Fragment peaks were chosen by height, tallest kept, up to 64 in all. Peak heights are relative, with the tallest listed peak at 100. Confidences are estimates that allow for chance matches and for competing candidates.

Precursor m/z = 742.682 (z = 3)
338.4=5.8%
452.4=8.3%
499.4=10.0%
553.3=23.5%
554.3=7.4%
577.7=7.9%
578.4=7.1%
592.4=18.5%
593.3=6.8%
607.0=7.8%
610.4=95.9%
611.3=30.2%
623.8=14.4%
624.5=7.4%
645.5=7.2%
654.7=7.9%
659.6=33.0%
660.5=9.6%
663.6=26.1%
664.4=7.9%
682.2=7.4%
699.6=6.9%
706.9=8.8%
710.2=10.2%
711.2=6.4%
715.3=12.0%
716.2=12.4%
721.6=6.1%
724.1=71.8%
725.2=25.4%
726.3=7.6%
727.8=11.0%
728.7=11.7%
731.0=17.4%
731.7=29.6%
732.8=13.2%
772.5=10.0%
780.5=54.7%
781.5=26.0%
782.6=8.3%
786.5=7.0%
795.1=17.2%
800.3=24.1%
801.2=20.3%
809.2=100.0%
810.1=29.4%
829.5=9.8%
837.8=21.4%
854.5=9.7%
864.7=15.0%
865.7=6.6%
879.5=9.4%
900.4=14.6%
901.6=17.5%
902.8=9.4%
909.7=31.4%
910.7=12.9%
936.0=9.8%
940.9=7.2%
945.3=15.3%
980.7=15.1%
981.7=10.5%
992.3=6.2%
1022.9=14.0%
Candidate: DKLAAC(+57.02)LEGNC(+71.04)AEGLGTNYR (90%)
Elemental formula: C91H148N28O33S2 | Monoisotopic mass: 2225.0205 Da | Source protein: Prothrombin (F2, P00734) | Taxon: Homo sapiens
Assignments: 338.4 (y(2)), 452.4 (y(3)), 499.4 (b(5)), 553.3 (y(4)), 554.3 (y(4) 13C), 592.4 (y(5)-H2O), 610.4 (y(5)), 611.3 (y(5) 13C), 623.8 (b(11)²⁺), 659.6 (b(12)²⁺ or b(6)), 663.6 (y(12)²⁺), 724.1 (b(13)²⁺), 772.5 (b(7)), 780.5 (y(7)), 781.5 (y(7) 13C), 809.2 (b(15)²⁺), 837.8 (b(16)²⁺), 864.7 (y(15)²⁺), 900.4 (y(16)²⁺), 901.6 (b(8)), 909.7 (y(8)), 910.7 (y(8) 13C), 945.3 (b(18)²⁺), 980.7 (y(9)), 981.7 (y(9) 13C), 992.3 (y(18)²⁺)

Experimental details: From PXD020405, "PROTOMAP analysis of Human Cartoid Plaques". Biological source: Homo sapiens. Recorded for this sample: material: carotid atherosclerotic plaque tissue; clinical group: carotid atherosclerosis; method: SDS-PAGE in-gel tryptic digest, label-free LC-MS/MS; fraction: gel band 7. Proteins were digested with trypsin. Fragmented using CID. Fragments were measured at unit resolution, so match them within 0.5 m/z.